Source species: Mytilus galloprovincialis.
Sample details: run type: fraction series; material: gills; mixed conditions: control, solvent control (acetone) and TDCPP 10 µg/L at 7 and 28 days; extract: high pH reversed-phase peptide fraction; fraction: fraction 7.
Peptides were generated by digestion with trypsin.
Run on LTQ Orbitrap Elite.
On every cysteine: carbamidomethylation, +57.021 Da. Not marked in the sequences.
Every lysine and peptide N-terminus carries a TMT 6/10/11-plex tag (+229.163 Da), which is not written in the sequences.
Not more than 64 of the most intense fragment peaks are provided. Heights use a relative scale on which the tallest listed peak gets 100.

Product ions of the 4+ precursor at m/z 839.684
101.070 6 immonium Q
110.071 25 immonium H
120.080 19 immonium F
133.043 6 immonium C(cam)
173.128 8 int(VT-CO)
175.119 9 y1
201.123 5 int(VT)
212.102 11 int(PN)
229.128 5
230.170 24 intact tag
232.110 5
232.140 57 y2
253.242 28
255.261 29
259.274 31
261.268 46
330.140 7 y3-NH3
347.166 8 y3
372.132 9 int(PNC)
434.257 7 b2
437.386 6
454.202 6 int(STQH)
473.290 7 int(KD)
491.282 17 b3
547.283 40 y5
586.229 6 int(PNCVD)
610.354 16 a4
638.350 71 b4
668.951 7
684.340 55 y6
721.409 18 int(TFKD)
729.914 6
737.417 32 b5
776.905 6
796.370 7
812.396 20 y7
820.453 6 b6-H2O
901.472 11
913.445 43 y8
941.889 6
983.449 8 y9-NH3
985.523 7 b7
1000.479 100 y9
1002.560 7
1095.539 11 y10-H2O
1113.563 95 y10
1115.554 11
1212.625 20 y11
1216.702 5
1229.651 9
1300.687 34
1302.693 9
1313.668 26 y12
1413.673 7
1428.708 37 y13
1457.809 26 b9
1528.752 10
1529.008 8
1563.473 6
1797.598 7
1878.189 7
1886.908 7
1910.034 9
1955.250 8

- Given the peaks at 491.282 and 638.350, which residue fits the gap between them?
  The spacing comes out at 147.068. That corresponds to phenylalanine (F), residue mass 147.068.

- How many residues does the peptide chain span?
  Residues: 26.

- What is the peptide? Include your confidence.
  {"GFGFVTFKDPNCVDTVLSTQHSIDGR": "confident"}

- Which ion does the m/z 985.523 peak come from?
  That peak, m/z 985.523, is b7: the first 7 residues (GFGFVTF), charge 1+.

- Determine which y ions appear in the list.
  y1, y2, y3, y5, y6, y7, y8, y9, y10, y11, y12 and y13.

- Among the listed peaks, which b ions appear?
  b2, b3, b4, b5, b7 and b9.

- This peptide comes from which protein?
  RNA-binding protein Musashi (MGAL_10B043474, A0A8B6D2S3), residues 60 to 85.